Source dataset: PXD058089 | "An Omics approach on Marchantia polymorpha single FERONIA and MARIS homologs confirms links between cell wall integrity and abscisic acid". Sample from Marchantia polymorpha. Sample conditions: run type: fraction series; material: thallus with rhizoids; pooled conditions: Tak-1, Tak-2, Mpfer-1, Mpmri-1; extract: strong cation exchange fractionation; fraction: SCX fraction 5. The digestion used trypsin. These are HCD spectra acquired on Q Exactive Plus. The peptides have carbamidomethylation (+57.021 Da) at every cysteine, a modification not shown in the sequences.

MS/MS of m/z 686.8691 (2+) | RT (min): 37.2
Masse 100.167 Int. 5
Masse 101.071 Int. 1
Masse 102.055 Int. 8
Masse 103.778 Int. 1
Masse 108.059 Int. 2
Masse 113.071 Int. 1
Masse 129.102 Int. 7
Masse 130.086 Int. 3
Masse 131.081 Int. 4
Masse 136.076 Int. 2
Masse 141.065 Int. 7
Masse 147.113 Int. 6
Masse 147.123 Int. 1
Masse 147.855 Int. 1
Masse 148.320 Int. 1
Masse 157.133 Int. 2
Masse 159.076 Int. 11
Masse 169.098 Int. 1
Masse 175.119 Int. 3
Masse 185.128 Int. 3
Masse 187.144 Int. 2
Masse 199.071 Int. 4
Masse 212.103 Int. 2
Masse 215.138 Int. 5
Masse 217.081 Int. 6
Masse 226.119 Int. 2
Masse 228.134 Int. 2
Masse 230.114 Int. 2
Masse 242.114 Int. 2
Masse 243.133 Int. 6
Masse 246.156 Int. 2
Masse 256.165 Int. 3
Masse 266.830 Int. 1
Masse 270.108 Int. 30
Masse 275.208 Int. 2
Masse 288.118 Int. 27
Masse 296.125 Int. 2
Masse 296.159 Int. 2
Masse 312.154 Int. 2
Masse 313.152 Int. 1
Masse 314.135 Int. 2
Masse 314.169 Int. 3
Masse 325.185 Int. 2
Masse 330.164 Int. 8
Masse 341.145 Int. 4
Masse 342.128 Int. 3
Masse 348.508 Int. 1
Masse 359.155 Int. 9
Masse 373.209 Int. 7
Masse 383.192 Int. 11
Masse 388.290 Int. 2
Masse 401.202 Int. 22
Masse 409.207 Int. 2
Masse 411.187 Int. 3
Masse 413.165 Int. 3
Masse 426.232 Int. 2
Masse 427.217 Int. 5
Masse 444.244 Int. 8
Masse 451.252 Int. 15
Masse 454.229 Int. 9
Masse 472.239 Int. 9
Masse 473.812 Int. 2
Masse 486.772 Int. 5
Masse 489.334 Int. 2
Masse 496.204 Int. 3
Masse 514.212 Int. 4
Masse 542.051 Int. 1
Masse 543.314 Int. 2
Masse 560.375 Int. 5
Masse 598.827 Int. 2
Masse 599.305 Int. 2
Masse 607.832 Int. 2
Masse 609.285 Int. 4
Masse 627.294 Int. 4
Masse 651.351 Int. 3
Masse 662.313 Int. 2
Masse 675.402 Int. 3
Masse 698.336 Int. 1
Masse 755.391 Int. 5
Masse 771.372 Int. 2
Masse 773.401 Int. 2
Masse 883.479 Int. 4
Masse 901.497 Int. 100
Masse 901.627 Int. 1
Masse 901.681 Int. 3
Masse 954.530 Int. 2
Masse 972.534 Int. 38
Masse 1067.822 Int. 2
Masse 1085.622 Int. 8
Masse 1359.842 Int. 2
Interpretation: ASELAPEDATLKK - secure
Elemental formula: C59H101N15O22
Precursor error: -0.7 ppm
Bond coverage: 11 of 12
Protein: Metallo-beta-lactamase domain-containing protein (AXG93_3960s1260, A0A176VJW4)
Neutral mass: 1371.724 Da
Stretches of unproven order: P6-E7
Peak identities: imm. E at 102.055; y1-H2O at 129.102; y1-NH3 at 130.086; a2 at 131.081; b2-H2O at 141.065; y1 at 147.113; LA-CO internal at 157.133; b2 at 159.076; AP internal at 169.098; LA internal at 185.128; TL-CO internal at 187.144; SE-H2O internal at 199.071; TL internal at 215.138; SE internal at 217.081; EL internal at 243.133; b3-H2O at 270.108; y2 at 275.208; b3 at 288.118; ELA-H2O internal at 296.159; SEL-H2O internal at 312.154; ELA internal at 314.169; SEL internal at 330.164; PED internal at 342.128; a4 at 373.209; b4-H2O at 383.192; y3 at 388.290; b4 at 401.202; APED internal at 413.165; a5 at 444.244; y8²⁺ at 451.252; b5-H2O at 454.229; b5 at 472.239; y9²⁺ at 486.772; y4 at 489.334; PEDAT internal at 514.212; y10²⁺ at 543.314; y5 at 560.375; y11-H2O²⁺ at 598.827; y11²⁺ at 607.832; PEDATL internal at 627.294; y12²⁺ at 651.351; y6 at 675.402; b7 at 698.336; y8-H2O at 883.479; y8 at 901.497; y9-H2O at 954.530; y9 at 972.534; y10 at 1085.622